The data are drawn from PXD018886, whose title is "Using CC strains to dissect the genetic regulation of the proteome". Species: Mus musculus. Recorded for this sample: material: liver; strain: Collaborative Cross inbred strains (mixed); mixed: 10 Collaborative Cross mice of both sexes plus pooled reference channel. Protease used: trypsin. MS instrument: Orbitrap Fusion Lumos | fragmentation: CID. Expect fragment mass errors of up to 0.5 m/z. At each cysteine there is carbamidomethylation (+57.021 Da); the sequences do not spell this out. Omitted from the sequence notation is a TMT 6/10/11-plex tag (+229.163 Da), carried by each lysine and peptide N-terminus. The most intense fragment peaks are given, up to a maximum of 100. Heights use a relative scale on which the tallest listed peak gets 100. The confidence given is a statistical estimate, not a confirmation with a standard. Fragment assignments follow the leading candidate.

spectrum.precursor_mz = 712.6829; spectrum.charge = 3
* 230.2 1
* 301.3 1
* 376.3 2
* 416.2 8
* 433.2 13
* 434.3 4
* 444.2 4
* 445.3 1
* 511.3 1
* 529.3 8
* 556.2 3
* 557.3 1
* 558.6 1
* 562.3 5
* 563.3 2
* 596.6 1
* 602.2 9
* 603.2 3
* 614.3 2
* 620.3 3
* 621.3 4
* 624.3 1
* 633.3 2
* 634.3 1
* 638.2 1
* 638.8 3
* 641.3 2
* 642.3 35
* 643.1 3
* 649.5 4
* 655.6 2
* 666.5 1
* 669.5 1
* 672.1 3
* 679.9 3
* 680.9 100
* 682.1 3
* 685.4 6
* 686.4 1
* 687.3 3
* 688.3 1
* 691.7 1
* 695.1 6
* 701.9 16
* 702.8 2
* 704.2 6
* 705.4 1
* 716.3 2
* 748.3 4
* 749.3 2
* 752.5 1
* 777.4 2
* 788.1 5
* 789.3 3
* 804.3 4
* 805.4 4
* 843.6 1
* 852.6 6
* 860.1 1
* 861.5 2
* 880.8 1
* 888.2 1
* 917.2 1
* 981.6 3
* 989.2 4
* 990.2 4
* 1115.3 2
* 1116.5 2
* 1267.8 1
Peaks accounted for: 376.3 = y1+ +K | 433.2 = y2+ +G | 562.3 = y3+ +E | 748.3 = y5+ +DA | 602.2 = b3+ +DEQ | 416.2 = y2-NH3+ | 687.3 = a4+ | 434.3 = y2+ isotope | 563.3 = y3+ isotope | 603.2 = b3+ isotope | 749.3 = y5+ isotope
First choice: DEQIPDGMCIDAEGK, probability 99%
Elemental formula: C83[13C]8H148N20[15N]2O32S2
Calculated monoisotopic mass: 2135.0281 Da
Mass error: -0.6 ppm
Explained intensity: 16%
Backbone bonds with an ion: 5 of 14
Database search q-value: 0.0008
Organism: Mus musculus
Observed mass: 2135.027 Da